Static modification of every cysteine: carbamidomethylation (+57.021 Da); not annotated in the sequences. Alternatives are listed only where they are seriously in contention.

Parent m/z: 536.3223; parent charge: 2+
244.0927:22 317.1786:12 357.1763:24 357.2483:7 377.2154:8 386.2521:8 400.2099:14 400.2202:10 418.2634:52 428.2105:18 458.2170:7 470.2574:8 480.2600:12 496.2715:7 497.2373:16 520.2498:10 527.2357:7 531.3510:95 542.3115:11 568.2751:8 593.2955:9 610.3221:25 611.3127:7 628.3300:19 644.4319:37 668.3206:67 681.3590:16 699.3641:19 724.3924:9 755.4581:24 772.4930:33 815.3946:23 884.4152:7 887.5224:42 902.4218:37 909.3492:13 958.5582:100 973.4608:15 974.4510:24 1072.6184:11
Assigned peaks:
- 418.2634: y4
- 531.3510: y5
- 644.4319: y6
- 772.4930: y7
- 887.5224: y8
- 958.5582: y9
- 428.2105: b4
- 755.4581: y7-NH3
- 724.3924: b7-NH3
- 400.2202: a4
- 244.0927: DQ internal
- 357.1763: DQI internal
- 470.2574: DQII internal
First choice: IADQIISALK (confidence 0.99)
Chemical formula: C48H86N12O15 | Explained intensity: 53% | Bonds covered: 6 of 9 | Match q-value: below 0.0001 | Protein's organism: Schizosaccharomyces pombe | Order not shown by the fragments: S7-K10
Probably co-isolated: VASFMGFGTR [z=2] - y4 480.2600, y6 668.3206, y8 902.4218, y9 973.4608

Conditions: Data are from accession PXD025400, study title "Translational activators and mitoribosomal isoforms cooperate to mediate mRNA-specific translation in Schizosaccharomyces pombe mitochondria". organism=Schizosaccharomyces pombe 927. Sample details: material: mitochondria; extract: anti-cMyc immunoprecipitate. Proteins were digested with trypsin. Acquisition was done on timsTOF Pro.